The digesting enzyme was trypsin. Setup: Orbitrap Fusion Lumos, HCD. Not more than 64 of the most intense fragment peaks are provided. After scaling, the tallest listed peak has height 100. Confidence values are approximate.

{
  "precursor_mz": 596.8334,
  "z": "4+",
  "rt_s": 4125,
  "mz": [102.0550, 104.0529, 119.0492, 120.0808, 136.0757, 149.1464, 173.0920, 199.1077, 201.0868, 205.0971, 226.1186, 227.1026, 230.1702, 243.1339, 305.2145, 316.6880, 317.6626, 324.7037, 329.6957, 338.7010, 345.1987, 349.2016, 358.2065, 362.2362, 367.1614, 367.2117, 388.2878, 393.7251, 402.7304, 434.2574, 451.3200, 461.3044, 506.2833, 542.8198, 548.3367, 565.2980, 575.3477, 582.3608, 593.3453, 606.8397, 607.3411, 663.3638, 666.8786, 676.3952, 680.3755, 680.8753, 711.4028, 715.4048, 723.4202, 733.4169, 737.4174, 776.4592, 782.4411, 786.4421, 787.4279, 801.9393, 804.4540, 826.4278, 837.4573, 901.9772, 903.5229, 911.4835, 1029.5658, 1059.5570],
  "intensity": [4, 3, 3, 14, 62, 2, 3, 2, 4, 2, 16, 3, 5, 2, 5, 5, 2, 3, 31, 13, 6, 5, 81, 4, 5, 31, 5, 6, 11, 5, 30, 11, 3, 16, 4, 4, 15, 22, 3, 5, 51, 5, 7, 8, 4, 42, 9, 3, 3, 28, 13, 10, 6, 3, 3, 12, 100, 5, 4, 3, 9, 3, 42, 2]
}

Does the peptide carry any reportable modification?
Yes, report a TMTpro tag on the N-terminus, a TMTpro tag on K4 and a TMTpro tag on K12.

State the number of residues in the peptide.
Residues: 12.

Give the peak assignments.
607.3411: b5++, 680.8753: b6++, 451.3200: y1, 582.3608: y2, 542.8198: b4++, 120.0808: immonium F, 737.4174: b7++, 801.9393: b8++, 711.4028: y3, 782.4411: y4, 434.2574: b1, 305.2145: tag ion, 565.2980: b2, 837.4573: b9++, 102.0550: immonium E, 104.0529: immonium M, 901.9772: b10++, 911.4835: y5

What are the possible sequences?
[+304.2071]-EMSK[+304.2071]EFIEAEMK[+304.2071] [confident]

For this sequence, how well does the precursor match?
The error is +4.0 ppm relative to the theoretical m/z of 596.8310.

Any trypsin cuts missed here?
Yes, 1; the enzyme did not cut after K4.

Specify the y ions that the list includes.
y1, y2, y3, y4 and y5.